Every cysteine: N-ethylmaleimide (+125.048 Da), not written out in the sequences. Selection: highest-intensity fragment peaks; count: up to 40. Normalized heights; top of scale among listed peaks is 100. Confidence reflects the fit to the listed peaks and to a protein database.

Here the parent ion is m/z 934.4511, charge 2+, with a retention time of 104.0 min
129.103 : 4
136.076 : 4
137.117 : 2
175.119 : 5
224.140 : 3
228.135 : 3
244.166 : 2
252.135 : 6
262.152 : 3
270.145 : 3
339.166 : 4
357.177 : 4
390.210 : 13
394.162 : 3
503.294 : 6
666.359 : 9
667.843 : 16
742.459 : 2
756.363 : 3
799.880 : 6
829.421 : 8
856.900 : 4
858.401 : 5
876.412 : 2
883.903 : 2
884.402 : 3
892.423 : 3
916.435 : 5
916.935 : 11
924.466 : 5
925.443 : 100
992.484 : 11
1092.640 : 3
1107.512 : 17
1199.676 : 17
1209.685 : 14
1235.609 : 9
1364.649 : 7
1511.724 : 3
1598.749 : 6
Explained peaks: 136.076: imm Y | 175.119: y1 | 252.135: b2-H2O | 262.152: y2 | 270.145: b2 | 339.166: b3-H2O | 357.177: b3 | 390.210: y4 | 503.294: y5 | 666.359: y6 | 756.363: y12^2 | 799.880: y13^2 | 829.421: y7 | 856.900: y14^2 | 858.401: b7-H2O | 876.412: b7 | 925.443: prec-H2O^2 | 992.484: y8 | 1107.512: y9 | 1235.609: y10 | 1364.649: y11 | 1511.724: y12 | 1598.749: y13
Rank 1: [Acetyl]-LNSFEKDYYYIGASR (high)
PTMs: acetylation on the N-terminus
Calculated mass: 1866.8788 Da
Intensity explained: 71%
Bonds covered: 13 of 14
Protein match: Dolichyl-diphosphooligosaccharide--protein glycosyltransferase subunit 2 (OstDelta, Q7K110)
Taxon: Drosophila melanogaster

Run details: In terms of species, the sample is from Drosophila melanogaster. Sample details: strain: S2R+; material: cells; silac mix: Hakai knockdown (heavy) vs lacZ control knockdown (light), forward. For digestion, trypsin was used. Peptides were fragmented with HCD and the spectra were recorded on Q Exactive Plus.